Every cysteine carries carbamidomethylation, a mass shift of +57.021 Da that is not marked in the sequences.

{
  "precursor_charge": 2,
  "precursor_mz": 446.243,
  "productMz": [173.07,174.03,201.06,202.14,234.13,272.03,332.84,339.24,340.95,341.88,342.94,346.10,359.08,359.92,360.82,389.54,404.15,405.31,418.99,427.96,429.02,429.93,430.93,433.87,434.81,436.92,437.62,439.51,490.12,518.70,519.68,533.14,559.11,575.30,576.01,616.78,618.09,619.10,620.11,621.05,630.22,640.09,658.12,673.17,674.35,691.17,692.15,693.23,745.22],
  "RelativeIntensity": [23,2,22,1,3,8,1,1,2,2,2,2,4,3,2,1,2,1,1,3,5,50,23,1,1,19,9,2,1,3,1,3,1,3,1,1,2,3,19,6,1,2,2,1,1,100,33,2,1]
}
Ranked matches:
  SLASEAVSK - 0.99
Modified residues: none | Chemical formula: C37H66N10O15 | Bonds covered: 4 of 8 | Neutral mass: 890.471 Da | Order taken from the database: S1-L2, E5-V7, S8-K9
Peak annotations: 173.07 is a2, 201.06 is b2, 234.13 is y2, 272.03 is b3, 359.08 is b4, 436.92 is prec-H2O++, 533.14 is y5, 620.11 is y6, 621.05 is y6 M+1, 658.12 is b7, 691.17 is y7, 692.15 is y7 M+1

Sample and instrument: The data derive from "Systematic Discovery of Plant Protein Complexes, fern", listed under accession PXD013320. Sample species: Ceratopteris richardii. The protease used was trypsin. Source instrument: Orbitrap Fusion. MS2 resolution: low (0.5 m/z tolerance).